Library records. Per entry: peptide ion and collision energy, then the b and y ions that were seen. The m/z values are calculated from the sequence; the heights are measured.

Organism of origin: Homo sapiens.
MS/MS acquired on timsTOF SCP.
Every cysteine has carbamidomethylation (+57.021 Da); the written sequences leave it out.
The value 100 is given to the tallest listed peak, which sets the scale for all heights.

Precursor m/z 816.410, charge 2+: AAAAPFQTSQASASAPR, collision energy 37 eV
mz: 285.16 intensity: 30 assignment: b4
mz: 343.21 intensity: 60 assignment: y3
mz: 430.24 intensity: 16 assignment: y4
mz: 501.28 intensity: 100 assignment: y5
mz: 529.28 intensity: 52 assignment: b6
mz: 588.31 intensity: 71 assignment: y6
mz: 659.35 intensity: 61 assignment: y7
mz: 758.38 intensity: 61 assignment: b8
mz: 787.41 intensity: 31 assignment: y8
mz: 874.44 intensity: 97 assignment: y9
mz: 975.49 intensity: 12 assignment: y10
mz: 1103.54 intensity: 55 assignment: y11
mz: 1347.67 intensity: 52 assignment: y13

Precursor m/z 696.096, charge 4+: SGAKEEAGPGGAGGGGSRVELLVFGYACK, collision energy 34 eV
mz: 307.14 intensity: 27 assignment: y2
mz: 373.17 intensity: 46 assignment: y6^2
mz: 378.18 intensity: 54 assignment: y3
mz: 414.20 intensity: 67 assignment: b9^2
mz: 442.71 intensity: 82 assignment: b10^2
mz: 471.22 intensity: 86 assignment: b11^2
mz: 506.74 intensity: 41 assignment: b12^2
mz: 541.24 intensity: 19 assignment: y4
mz: 598.27 intensity: 73 assignment: y5
mz: 600.31 intensity: 46 assignment: y10^2
mz: 602.28 intensity: 25 assignment: b6
mz: 673.32 intensity: 26 assignment: b7
mz: 730.34 intensity: 100 assignment: b8
mz: 745.33 intensity: 16 assignment: y6
mz: 844.40 intensity: 20 assignment: y7
mz: 856.40 intensity: 47 assignment: b20^2
mz: 856.94 intensity: 74 assignment: y16^2
mz: 884.41 intensity: 48 assignment: b10
mz: 885.45 intensity: 48 assignment: y17^2
mz: 912.95 intensity: 52 assignment: b21^2
mz: 941.43 intensity: 17 assignment: b11
mz: 969.49 intensity: 36 assignment: b22^2
mz: 977.99 intensity: 37 assignment: y20^2
mz: 1012.47 intensity: 39 assignment: b12

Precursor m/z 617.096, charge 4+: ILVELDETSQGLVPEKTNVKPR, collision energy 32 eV
mz: 227.18 intensity: 38 assignment: b2
mz: 272.17 intensity: 33 assignment: y2
mz: 326.24 intensity: 13 assignment: b3
mz: 357.72 intensity: 44 assignment: y6^2
mz: 400.27 intensity: 32 assignment: y3
mz: 421.76 intensity: 38 assignment: y7^2
mz: 455.29 intensity: 25 assignment: b4
mz: 486.29 intensity: 29 assignment: y8^2
mz: 499.34 intensity: 30 assignment: y4
mz: 534.81 intensity: 100 assignment: y9^2
mz: 568.37 intensity: 20 assignment: b5
mz: 584.35 intensity: 26 assignment: y10^2
mz: 613.38 intensity: 26 assignment: y5
mz: 640.89 intensity: 10 assignment: y11^2
mz: 669.40 intensity: 50 assignment: y12^2
mz: 683.40 intensity: 37 assignment: b6
mz: 714.43 intensity: 21 assignment: y6
mz: 733.43 intensity: 46 assignment: y13^2
mz: 776.94 intensity: 23 assignment: y14^2
mz: 812.44 intensity: 37 assignment: b7
mz: 827.47 intensity: 46 assignment: y15^2
mz: 842.52 intensity: 63 assignment: y7
mz: 876.47 intensity: 41 assignment: b16^2
mz: 891.99 intensity: 38 assignment: y16^2
mz: 913.49 intensity: 18 assignment: b8
mz: 949.50 intensity: 55 assignment: y17^2
mz: 971.56 intensity: 15 assignment: y8
mz: 1068.62 intensity: 24 assignment: y9
mz: 1070.57 intensity: 31 assignment: y19^2
mz: 1167.68 intensity: 5 assignment: y10
mz: 1185.60 intensity: 22 assignment: b11
mz: 1280.77 intensity: 15 assignment: y11
mz: 1337.79 intensity: 17 assignment: y12

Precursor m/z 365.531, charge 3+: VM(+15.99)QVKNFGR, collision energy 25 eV
mz: 232.14 intensity: 37 assignment: y2
mz: 247.11 intensity: 38 assignment: b2
mz: 379.21 intensity: 100 assignment: y3
mz: 493.25 intensity: 86 assignment: y4
mz: 621.35 intensity: 47 assignment: y5
mz: 720.42 intensity: 45 assignment: y6
mz: 848.47 intensity: 23 assignment: y7

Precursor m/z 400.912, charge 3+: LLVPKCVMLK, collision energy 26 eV
mz: 227.18 intensity: 100 assignment: b2
mz: 391.24 intensity: 55 assignment: y3
mz: 438.25 intensity: 98 assignment: y7^2
mz: 490.31 intensity: 22 assignment: y4
mz: 650.34 intensity: 45 assignment: y5
mz: 875.48 intensity: 84 assignment: y7

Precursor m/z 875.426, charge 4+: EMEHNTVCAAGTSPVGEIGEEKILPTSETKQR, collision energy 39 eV
mz: 371.64 intensity: 37 assignment: b6^2
mz: 421.18 intensity: 100 assignment: b7^2
mz: 473.75 intensity: 83 assignment: y8^2
mz: 501.19 intensity: 90 assignment: b8^2
mz: 532.32 intensity: 52 assignment: y4
mz: 536.71 intensity: 79 assignment: b9^2
mz: 572.23 intensity: 66 assignment: b10^2
mz: 600.74 intensity: 87 assignment: b11^2
mz: 641.23 intensity: 59 assignment: b5
mz: 651.27 intensity: 35 assignment: b12^2
mz: 694.78 intensity: 94 assignment: b13^2
mz: 748.39 intensity: 44 assignment: y6
mz: 821.35 intensity: 46 assignment: b16^2
mz: 864.98 intensity: 77 assignment: y15^2
mz: 885.87 intensity: 72 assignment: b17^2
mz: 942.42 intensity: 28 assignment: b18^2
mz: 946.50 intensity: 82 assignment: y8
mz: 958.01 intensity: 73 assignment: y17^2
mz: 1001.38 intensity: 16 assignment: b8
mz: 1056.07 intensity: 71 assignment: y19^2
mz: 1059.58 intensity: 34 assignment: y9
mz: 1099.59 intensity: 43 assignment: y20^2
mz: 1143.46 intensity: 11 assignment: b10
mz: 1214.14 intensity: 72 assignment: y23^2

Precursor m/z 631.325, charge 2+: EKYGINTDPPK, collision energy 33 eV
mz: 244.17 intensity: 33 assignment: y2
mz: 258.14 intensity: 22 assignment: b2
mz: 341.22 intensity: 100 assignment: y3
mz: 421.21 intensity: 40 assignment: b3
mz: 456.25 intensity: 22 assignment: y4
mz: 557.29 intensity: 23 assignment: y5
mz: 591.31 intensity: 24 assignment: b5
mz: 671.34 intensity: 70 assignment: y6
mz: 784.42 intensity: 24 assignment: y7
mz: 841.44 intensity: 27 assignment: y8
mz: 921.43 intensity: 39 assignment: b8
mz: 1004.50 intensity: 20 assignment: y9

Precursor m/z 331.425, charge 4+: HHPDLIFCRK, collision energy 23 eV
mz: 275.13 intensity: 98 assignment: b2
mz: 300.65 intensity: 10 assignment: b5^2
mz: 463.24 intensity: 100 assignment: y3
mz: 487.20 intensity: 60 assignment: b4
mz: 610.31 intensity: 79 assignment: y4
mz: 723.40 intensity: 57 assignment: y5
mz: 951.51 intensity: 78 assignment: y7

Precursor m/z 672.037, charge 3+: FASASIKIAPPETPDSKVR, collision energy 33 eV
mz: 219.11 intensity: 22 assignment: b2
mz: 306.14 intensity: 28 assignment: b3
mz: 351.20 intensity: 100 assignment: y6^2
mz: 377.18 intensity: 29 assignment: b4
mz: 401.72 intensity: 39 assignment: y7^2
mz: 464.21 intensity: 33 assignment: b5
mz: 466.25 intensity: 32 assignment: y8^2
mz: 489.31 intensity: 24 assignment: y4
mz: 493.79 intensity: 64 assignment: b10^2
mz: 563.30 intensity: 49 assignment: y10^2
mz: 577.30 intensity: 25 assignment: b6
mz: 604.34 intensity: 10 assignment: y5
mz: 701.39 intensity: 40 assignment: y6
mz: 705.39 intensity: 21 assignment: b7
mz: 719.41 intensity: 29 assignment: y13^2
mz: 802.44 intensity: 27 assignment: y7
mz: 818.48 intensity: 14 assignment: b8
mz: 819.46 intensity: 22 assignment: y15^2
mz: 889.51 intensity: 25 assignment: b9
mz: 898.50 intensity: 46 assignment: y17^2
mz: 931.48 intensity: 21 assignment: y8
mz: 934.02 intensity: 19 assignment: y18^2
mz: 986.57 intensity: 5 assignment: b10
mz: 1028.54 intensity: 27 assignment: y9
mz: 1125.59 intensity: 18 assignment: y10

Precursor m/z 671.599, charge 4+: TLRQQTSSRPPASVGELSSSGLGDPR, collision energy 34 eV
mz: 215.14 intensity: 27 assignment: b2
mz: 272.17 intensity: 100 assignment: y2
mz: 371.24 intensity: 16 assignment: b3
mz: 387.20 intensity: 22 assignment: y3
mz: 444.22 intensity: 17 assignment: y4
mz: 557.30 intensity: 14 assignment: y5
mz: 614.33 intensity: 26 assignment: y6
mz: 627.36 intensity: 7 assignment: b5
mz: 701.36 intensity: 20 assignment: y7
mz: 705.88 intensity: 37 assignment: b13^2
mz: 755.41 intensity: 18 assignment: b14^2
mz: 783.92 intensity: 10 assignment: b15^2
mz: 788.39 intensity: 16 assignment: y8
mz: 848.44 intensity: 27 assignment: b16^2
mz: 875.42 intensity: 21 assignment: y9
mz: 904.98 intensity: 18 assignment: b17^2
mz: 1064.04 intensity: 7 assignment: b21^2

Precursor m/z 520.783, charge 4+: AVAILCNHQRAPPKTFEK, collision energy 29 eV
mz: 242.15 intensity: 62 assignment: b3
mz: 276.16 intensity: 65 assignment: y2
mz: 375.21 intensity: 45 assignment: y6^2
mz: 423.22 intensity: 35 assignment: y3
mz: 440.23 intensity: 23 assignment: b8^2
mz: 468.32 intensity: 45 assignment: b5
mz: 504.26 intensity: 43 assignment: b9^2
mz: 524.27 intensity: 100 assignment: y4
mz: 537.31 intensity: 37 assignment: y9^2
mz: 601.34 intensity: 53 assignment: y10^2
mz: 652.37 intensity: 20 assignment: y5
mz: 666.35 intensity: 13 assignment: b12^2
mz: 669.87 intensity: 40 assignment: y11^2
mz: 726.89 intensity: 45 assignment: y12^2
mz: 749.42 intensity: 25 assignment: y6
mz: 806.90 intensity: 94 assignment: y13^2
mz: 846.47 intensity: 21 assignment: y7
mz: 863.45 intensity: 34 assignment: y14^2
mz: 919.99 intensity: 57 assignment: y15^2
mz: 1201.67 intensity: 13 assignment: y10

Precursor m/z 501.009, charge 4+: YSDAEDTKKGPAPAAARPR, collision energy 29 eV
mz: 272.17 intensity: 37 assignment: y2
mz: 366.13 intensity: 42 assignment: b3
mz: 369.72 intensity: 56 assignment: y7^2
mz: 405.24 intensity: 39 assignment: y8^2
mz: 453.77 intensity: 37 assignment: y9^2
mz: 482.28 intensity: 72 assignment: y10^2
mz: 546.33 intensity: 65 assignment: y11^2
mz: 570.35 intensity: 33 assignment: y5
mz: 610.37 intensity: 100 assignment: y12^2
mz: 660.90 intensity: 39 assignment: y13^2
mz: 718.41 intensity: 38 assignment: y14^2
mz: 738.44 intensity: 27 assignment: y7
mz: 782.93 intensity: 42 assignment: y15^2
mz: 809.47 intensity: 35 assignment: y8
mz: 818.45 intensity: 35 assignment: y16^2
mz: 963.55 intensity: 30 assignment: y10
mz: 1091.64 intensity: 14 assignment: y11